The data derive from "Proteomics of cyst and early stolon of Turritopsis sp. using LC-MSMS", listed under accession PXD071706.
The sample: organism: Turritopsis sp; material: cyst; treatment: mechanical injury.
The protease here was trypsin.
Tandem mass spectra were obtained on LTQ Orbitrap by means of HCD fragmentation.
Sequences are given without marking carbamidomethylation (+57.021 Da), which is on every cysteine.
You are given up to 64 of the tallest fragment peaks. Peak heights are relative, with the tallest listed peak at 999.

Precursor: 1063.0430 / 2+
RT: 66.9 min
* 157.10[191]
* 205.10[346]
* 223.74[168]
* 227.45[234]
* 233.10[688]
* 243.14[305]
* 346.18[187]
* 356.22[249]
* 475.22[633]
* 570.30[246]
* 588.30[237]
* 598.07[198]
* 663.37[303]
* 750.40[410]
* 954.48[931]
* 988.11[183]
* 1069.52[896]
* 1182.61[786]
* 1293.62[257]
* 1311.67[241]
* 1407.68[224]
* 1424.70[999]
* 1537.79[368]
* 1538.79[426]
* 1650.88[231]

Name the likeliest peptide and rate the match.
TMLELLNQLDGFSSTSQIK (0.99)

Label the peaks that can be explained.
a(2): 205.10
b(2): 233.10
int. LE: 243.14
b(3): 346.18
int. LEL: 356.22
b(4): 475.22
b(5)-H2O: 570.30
b(5): 588.30
y(6): 663.37
y(7): 750.40
y(9): 954.48
y(10): 1069.52
y(11): 1182.61
y(12)-NH3: 1293.62
y(13)-NH3: 1407.68
y(13): 1424.70
y(14): 1537.79
y(14) 13C: 1538.79
y(15): 1650.88

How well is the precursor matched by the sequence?
The m/z should be 1063.0459 in theory, so the error is -2.7 ppm.